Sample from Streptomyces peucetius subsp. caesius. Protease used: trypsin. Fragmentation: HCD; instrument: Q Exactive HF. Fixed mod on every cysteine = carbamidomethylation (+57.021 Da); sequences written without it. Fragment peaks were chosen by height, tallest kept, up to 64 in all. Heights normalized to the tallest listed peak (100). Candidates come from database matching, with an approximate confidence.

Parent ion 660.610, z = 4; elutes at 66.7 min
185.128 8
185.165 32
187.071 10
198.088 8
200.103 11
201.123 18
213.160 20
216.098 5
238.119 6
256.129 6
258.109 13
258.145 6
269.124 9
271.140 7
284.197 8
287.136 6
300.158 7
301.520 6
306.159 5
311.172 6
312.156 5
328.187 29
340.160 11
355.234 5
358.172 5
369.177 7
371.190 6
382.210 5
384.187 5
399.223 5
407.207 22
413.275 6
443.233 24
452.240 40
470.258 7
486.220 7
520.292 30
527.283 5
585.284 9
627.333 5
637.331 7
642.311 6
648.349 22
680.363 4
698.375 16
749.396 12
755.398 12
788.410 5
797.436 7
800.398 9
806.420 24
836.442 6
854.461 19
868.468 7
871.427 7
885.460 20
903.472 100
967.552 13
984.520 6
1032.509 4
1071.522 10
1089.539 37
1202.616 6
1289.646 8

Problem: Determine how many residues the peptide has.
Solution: Residue count: 26.

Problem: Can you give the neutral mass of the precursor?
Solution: 2638.411 Da, which is the difference m/z − 1.00728 multiplied by 4.

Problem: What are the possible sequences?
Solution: LVDIGEAVGIIAAQSIGEPGTQLTMR
ID confidence: very strong

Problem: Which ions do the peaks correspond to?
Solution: {"185.13": "int. IA", "185.17": "a2+", "187.07": "int. GE", "198.09": "int. QS-H2O", "200.10": "int. AQ", "201.12": "int. SI", "213.16": "b2+", "216.10": "int. QS", "238.12": "int. PGT-H2O", "256.13": "int. PGT", "258.11": "int. GEA", "258.15": "int. SIG", "269.12": "int. AQS-H2O", "271.14": "int. AAQ", "284.20": "int. GII", "287.14": "int. AQS", "300.16": "int. IGE", "306.16": "y2+", "328.19": "b3+", "355.23": "int. GIIA", "358.17": "int. AAQS", "371.19": "int. IGEA", "384.19": "int. PGTQ", "407.21": "y3+", "443.23": "y8-H2O++", "452.24": "y8++", "520.29": "y4+", "627.33": "b6+", "648.35": "y5+", "680.36": "b7-H2O+", "698.38": "b7+", "749.40": "y6+", "788.41": "y7-H2O+", "797.44": "b8+", "806.42": "y7+", "836.44": "b9-H2O+", "854.46": "b9+", "885.46": "y8-H2O+", "903.47": "y8+", "967.55": "b10+", "1032.51": "y9+", "1071.52": "y10-H2O+", "1089.54": "y10+", "1202.62": "y11+", "1289.65": "y12+"}